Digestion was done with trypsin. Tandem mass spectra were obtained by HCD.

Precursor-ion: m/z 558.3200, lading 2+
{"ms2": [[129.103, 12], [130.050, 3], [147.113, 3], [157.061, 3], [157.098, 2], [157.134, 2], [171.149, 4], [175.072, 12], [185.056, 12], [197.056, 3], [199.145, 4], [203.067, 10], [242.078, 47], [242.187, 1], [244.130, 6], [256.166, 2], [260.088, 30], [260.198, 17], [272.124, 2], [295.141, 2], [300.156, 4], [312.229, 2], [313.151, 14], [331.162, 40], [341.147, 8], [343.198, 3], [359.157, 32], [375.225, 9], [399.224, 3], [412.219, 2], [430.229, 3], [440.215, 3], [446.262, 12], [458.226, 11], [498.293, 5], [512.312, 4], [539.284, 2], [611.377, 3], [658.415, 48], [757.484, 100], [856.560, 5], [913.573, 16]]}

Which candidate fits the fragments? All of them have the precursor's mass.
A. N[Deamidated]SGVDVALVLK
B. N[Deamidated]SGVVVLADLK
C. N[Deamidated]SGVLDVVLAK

B = N[Deamidated]SGVVVLADLK. In terms of matched b and y ions, the counts are 8 for A, 12 for B and 7 for C.

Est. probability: 0.99
Ions assigned: 147.113 y1, 260.198 y2, 375.225 y3, 446.262 y4, 658.415 y6, 757.484 y7, 856.560 y8, 913.573 y9, 203.067 b2, 260.088 b3, 359.157 b4, 458.226 b5, 129.103 y1-H2O, 242.187 y2-H2O, 185.056 b2-H2O, 242.078 b3-H2O, 341.147 b4-H2O, 440.215 b5-H2O, 539.284 b6-H2O, 175.072 a2, 331.162 a4, 430.229 a5, 157.098 internal GV, 171.149 internal VV-CO, 199.145 internal VV, 244.130 internal SGV, 256.166 internal GVV, 300.156 internal LAD, 312.229 internal VVL, 343.198 internal SGVV, 399.224 internal VLAD